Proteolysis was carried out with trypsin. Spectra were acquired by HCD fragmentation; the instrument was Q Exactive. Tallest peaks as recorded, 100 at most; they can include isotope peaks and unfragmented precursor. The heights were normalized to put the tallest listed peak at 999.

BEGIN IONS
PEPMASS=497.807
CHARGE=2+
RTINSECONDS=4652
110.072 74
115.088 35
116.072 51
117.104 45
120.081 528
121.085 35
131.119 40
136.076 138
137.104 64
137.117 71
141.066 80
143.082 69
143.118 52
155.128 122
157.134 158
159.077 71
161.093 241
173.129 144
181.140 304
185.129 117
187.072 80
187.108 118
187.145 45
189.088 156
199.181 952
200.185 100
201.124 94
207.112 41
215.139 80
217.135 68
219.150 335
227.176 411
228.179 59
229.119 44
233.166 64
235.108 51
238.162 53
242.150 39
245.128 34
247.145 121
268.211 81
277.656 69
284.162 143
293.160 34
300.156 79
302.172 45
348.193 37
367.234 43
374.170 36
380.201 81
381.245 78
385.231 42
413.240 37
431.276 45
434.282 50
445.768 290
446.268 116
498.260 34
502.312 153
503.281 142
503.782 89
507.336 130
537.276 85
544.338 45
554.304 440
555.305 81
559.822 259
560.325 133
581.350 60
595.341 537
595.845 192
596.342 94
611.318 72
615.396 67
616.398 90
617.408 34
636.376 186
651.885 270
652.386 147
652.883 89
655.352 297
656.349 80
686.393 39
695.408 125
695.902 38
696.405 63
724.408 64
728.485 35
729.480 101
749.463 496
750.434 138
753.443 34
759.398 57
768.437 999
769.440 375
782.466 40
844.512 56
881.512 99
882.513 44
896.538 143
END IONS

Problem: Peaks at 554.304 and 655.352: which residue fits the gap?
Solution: Taking the difference yields 101.048, in agreement with threonine (T), residue mass 101.048.

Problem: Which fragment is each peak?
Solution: 120.081 is immonium F, 121.085 is immonium F 13C, 181.140 is y1, 199.181 is a2, 200.185 is a2 13C, 227.176 is b2, 228.179 is b2 13C, 277.656 is y4++, 374.170 is internal PFE, 537.276 is y4-NH3, 554.304 is y4, 555.305 is y4 13C, 655.352 is y5, 768.437 is y6, 769.440 is y6 13C

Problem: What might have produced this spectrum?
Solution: LILTPFER[+6.0201]
P(correct): 99%

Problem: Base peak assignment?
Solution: mz=768.437; ion=y6; description=the last 6 residues (LTPFER), charge 1+

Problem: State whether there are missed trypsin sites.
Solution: None present.